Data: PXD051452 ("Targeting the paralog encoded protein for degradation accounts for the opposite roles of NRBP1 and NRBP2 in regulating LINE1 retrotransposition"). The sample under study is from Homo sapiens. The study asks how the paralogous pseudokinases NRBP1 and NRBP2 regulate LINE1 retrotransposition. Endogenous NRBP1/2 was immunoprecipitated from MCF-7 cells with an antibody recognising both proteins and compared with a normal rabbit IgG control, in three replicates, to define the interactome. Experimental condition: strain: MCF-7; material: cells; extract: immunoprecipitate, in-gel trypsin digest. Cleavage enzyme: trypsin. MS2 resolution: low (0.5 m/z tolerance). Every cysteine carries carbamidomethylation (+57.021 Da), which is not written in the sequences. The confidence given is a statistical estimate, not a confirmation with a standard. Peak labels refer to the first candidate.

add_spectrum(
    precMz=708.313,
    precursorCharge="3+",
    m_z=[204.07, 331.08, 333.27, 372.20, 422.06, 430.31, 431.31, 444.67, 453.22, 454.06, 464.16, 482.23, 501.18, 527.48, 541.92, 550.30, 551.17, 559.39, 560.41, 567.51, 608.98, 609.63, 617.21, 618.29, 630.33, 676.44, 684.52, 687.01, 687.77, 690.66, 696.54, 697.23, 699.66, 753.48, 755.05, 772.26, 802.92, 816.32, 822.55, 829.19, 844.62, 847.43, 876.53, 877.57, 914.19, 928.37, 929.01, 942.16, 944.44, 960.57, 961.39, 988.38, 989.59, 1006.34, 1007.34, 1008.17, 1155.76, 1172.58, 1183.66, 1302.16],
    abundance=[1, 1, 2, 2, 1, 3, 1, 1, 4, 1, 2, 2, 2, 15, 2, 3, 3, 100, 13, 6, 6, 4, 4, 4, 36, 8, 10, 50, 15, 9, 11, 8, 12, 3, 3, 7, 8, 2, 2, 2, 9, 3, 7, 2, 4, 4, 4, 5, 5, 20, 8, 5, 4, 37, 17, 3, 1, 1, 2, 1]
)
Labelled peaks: 430.31 (y4); 453.22 (y8^2); 559.39 (y10^2); 753.48 (y13^2); 876.53 (y15^2); 630.33 (y16^3); 372.20 (b3); 618.29 (b5); 1006.34 (b8); 609.63 (b10^2); 847.43 (b14^2); 960.57 (b16^2); 550.30 (y10-18^2); 988.38 (b8-18); 802.92 (y14^2 or b13-18^2); 1007.34 (b8 iso1)
Best candidate: AYHM[Oxidation]VCLDPDM[Oxidation]EKAPEGK [99%]
Mods: oxidation on M4 and oxidation on M11; Chemical formula: C89H139N23O31S3; Theoretical neutral mass: 2121.9169 Da; Matched intensity: 50%; Observed mass: 2121.917 Da; Order not fixed by the main ion series: A1-Y2, M4-V5, C6-D8, P9-D10, M11-A14, P15-E16, G17-K18